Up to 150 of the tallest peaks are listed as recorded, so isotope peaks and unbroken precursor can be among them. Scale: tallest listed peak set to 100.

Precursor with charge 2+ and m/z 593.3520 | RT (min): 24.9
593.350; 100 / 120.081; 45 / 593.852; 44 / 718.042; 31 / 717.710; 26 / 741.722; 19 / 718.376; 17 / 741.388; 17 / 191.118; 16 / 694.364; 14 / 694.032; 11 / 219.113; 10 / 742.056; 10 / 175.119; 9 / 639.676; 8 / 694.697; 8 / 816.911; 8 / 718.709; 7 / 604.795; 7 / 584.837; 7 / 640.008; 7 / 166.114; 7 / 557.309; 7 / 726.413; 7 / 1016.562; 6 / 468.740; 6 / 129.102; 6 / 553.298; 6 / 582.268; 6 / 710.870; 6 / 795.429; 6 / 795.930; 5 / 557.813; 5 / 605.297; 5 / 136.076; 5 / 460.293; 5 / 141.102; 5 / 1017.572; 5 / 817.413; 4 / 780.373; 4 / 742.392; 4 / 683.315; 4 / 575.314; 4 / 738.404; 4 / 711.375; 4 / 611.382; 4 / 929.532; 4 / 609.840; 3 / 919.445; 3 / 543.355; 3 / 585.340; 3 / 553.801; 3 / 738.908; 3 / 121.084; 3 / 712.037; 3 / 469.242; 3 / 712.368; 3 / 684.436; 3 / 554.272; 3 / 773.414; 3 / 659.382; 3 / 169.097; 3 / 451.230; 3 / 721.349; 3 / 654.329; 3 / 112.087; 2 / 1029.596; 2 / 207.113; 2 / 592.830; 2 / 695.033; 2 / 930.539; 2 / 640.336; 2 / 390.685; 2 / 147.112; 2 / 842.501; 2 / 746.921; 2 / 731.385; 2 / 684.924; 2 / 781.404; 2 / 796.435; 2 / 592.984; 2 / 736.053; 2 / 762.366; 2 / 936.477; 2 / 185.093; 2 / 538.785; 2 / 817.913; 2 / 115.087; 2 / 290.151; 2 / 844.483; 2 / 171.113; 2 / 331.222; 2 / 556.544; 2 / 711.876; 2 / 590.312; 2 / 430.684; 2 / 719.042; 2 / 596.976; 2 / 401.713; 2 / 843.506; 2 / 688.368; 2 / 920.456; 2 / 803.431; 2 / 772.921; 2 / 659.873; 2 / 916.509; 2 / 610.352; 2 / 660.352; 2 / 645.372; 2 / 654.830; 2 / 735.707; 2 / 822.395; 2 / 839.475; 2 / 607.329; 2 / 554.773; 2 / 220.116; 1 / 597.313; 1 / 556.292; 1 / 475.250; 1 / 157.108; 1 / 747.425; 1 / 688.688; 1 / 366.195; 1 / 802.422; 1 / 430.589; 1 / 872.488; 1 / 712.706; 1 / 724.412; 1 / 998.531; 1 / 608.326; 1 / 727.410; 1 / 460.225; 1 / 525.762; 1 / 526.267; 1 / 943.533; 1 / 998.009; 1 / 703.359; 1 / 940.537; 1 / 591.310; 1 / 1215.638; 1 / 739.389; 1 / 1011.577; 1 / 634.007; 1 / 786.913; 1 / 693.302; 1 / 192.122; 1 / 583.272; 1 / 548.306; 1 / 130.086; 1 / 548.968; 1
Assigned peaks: y1 (175.119); y4 (460.293); y5 (575.314); y7 (803.431); y8 (916.509); y9 (1029.596); b5 (611.382); b6 (726.413); b8 (940.537); b9 (1011.577); y1-H2O (157.108); y5-H2O (557.309); p-NH3++ (584.837); p++ (593.350); immonium R-NH3 (112.087); p-NH3++ isotope (585.340); p++ isotope (593.852); b6 isotope (727.410)
Peptide call: RIIIDDLTAR - 0.90
Formula: C51H92N16O16
Precursor mass error: +1.5 ppm
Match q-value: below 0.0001
Source protein: Large ribosomal subunit protein uL10 (rplJ, B2UQY4)
Protein positions: 6-15
Observed mass: 1184.689 Da
Order taken from the database: I4-D5, L7-T8
Probable second peptide in the scan: RFAAYKRPDLVTGNPTMFER (4+, m/z 593.06): y3 (451.230); y4 (582.268); y5 (683.315); y6 (780.373)

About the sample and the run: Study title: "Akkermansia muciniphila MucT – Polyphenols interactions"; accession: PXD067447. Sample from Akkermansia muciniphila ATCC BAA-835. Sample details: strain: MucT (ATCC BAA-835); material: cells; medium: basal medium; treatment: vehicle control; time: 21 h. Digestion protease: trypsin. Measured on Orbitrap Exploris 480 (HCD).